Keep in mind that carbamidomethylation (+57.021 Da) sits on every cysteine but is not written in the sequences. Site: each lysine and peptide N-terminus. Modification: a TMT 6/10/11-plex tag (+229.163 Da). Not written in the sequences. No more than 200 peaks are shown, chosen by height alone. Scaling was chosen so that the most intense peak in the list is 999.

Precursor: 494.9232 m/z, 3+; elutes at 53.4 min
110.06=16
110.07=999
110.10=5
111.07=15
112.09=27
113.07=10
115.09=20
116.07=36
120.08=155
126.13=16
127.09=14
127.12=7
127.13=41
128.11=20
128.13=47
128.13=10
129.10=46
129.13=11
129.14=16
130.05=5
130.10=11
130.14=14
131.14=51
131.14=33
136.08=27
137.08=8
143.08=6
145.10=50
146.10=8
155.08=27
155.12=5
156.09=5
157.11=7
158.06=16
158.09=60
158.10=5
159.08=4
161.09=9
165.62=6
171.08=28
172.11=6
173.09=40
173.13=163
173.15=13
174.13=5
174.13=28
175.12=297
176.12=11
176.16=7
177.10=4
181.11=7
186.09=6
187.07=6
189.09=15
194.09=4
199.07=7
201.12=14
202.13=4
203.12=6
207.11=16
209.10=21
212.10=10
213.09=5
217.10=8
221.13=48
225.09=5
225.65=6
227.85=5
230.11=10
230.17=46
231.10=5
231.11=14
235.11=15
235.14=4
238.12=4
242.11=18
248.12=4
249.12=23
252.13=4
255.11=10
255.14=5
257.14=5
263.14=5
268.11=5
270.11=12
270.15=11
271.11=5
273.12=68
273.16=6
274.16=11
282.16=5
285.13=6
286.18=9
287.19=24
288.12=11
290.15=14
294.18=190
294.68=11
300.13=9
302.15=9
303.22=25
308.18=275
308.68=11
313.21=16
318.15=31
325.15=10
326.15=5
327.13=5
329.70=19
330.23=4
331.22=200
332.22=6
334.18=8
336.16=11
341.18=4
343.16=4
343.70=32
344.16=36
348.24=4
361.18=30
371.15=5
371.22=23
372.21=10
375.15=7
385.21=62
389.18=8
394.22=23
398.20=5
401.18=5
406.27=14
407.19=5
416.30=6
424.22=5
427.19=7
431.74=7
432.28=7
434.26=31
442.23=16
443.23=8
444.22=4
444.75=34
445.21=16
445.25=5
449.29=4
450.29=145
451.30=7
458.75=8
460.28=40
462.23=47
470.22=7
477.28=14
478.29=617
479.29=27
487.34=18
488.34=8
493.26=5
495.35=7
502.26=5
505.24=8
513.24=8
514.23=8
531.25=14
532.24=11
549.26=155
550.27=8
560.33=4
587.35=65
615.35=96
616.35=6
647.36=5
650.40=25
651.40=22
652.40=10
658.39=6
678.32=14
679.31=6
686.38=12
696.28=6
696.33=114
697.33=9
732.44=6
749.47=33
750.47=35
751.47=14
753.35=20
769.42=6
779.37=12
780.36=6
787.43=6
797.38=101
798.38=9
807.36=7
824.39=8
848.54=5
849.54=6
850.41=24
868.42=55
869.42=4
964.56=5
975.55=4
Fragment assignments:
110.07,imm H
111.07,imm H M+1
112.09,imm R-NH3
120.08,imm F
126.13,reporter ion
127.12,reporter ion
127.13,reporter ion
128.13,reporter ion
128.13,reporter ion
129.13,reporter ion
129.14,reporter ion
130.14,reporter ion
131.14,reporter ion
131.14,reporter ion
145.10,internal AT-CO
155.08,internal AT-H2O
156.09,internal AT-H2O M+1
157.11,y1-H2O
158.09,y1-NH3
159.08,internal AD-CO
161.09,internal ST-CO
171.08,internal ST-H2O
173.09,internal AT
175.12,y1
176.12,y1 M+1
181.11,internal HA-CO
187.07,internal AD
189.09,internal ST
207.11,internal FS-CO
209.10,internal HA
217.10,internal FS-H2O
221.13,internal TF-CO
230.17,whole tag
231.11,internal TF-H2O
235.11,internal FS
249.12,internal TF
257.14,internal FH-CO
270.11,internal TAD-H2O
271.11,internal TAD-H2O M+1
273.12,y2-NH3
285.13,internal FH
288.12,internal TAD
290.15,y2
303.22,a1
308.18,b3(2+)
308.68,b3(2+) M+1
318.15,internal TFS-H2O
331.22,b1
332.22,b1 M+1
336.16,internal TFS
343.70,b4(2+)
344.16,y3-NH3
361.18,y3
375.15,internal STAD
385.21,b5-H2O(2+)
394.22,b5(2+)
407.19,internal ATFS
444.22,y4-H2O
445.21,y4-NH3
450.29,a2
451.30,a2 M+1
458.75,b6-H2O(2+)
460.28,b2-H2O
462.23,y4
478.29,b2
479.29,b2 M+1
502.26,b7-H2O(2+)
531.25,y5-H2O
532.24,y5-NH3
549.26,y5
550.27,y5 M+1
587.35,a3
615.35,b3
616.35,b3 M+1
658.39,a4
678.32,y6-H2O
679.31,y6-NH3
686.38,b4
696.33,y6
697.33,y6 M+1
769.42,b5-H2O
779.37,y7-H2O
780.36,y7-NH3
787.43,b5
797.38,y7
798.38,y7 M+1
850.41,y8-H2O
868.42,y8
869.42,y8 M+1
Plausible peptides:
#1 TFHATFSTADR: 99%
Theoretical neutral mass: 1481.7466 Da | Matched intensity: 76% | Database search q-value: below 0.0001 | Species: Drosophila melanogaster | Observed mass: 1481.748 Da | Order not shown by the fragments: none

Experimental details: The specimen is from Drosophila melanogaster. Recorded for this sample: extract: iPOND streptavidin pull-down of EdU-labelled nascent chromatin; multiplexed conditions: EdU pulse and thymidine chase replicates. Protease for the digest: trypsin. Method used for fragmentation: HCD.